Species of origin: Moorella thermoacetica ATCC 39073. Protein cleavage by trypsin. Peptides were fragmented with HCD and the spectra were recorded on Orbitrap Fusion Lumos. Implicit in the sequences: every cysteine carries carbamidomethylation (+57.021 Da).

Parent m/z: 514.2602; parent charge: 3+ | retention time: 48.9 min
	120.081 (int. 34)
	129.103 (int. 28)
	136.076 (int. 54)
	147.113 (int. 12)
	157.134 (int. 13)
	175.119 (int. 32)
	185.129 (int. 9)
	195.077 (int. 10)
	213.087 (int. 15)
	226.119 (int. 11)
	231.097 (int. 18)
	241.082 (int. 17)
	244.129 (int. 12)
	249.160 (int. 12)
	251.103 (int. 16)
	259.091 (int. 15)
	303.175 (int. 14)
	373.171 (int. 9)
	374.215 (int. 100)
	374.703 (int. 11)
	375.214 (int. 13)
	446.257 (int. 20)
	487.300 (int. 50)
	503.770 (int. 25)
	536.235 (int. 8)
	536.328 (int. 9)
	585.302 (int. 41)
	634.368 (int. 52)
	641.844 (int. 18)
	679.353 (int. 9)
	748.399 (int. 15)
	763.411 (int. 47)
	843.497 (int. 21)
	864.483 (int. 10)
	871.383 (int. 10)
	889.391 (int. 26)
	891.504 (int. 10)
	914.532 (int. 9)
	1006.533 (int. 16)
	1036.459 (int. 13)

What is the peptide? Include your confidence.
EELYDKEFIAQR
Probability correct: 99%

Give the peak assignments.
mz,ion
374.215,y(3)
136.076,immonium Y
634.368,y(5)
487.300,y(4)
763.411,y(6)
585.302,y(9)^2
120.081,immonium F
175.119,y(1)
889.391,b(7)-18
503.770,y(8)^2
446.257,y(7)^2
641.844,y(10)^2
231.097,a(2)
241.082,b(2)-18
1006.533,y(8)
259.091,b(2)
303.175,y(2)
1036.459,b(8)-18
157.134,internal IA-28
244.129,internal DK
891.504,y(7)
373.171,internal DKE
185.129,internal IA
536.235,internal YDKE

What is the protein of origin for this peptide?
NADP(+)-dependent formate dehydrogenase subunit alpha (fdhA, P77908), residues 455 to 466 (not unique: other genes encoding it, 1).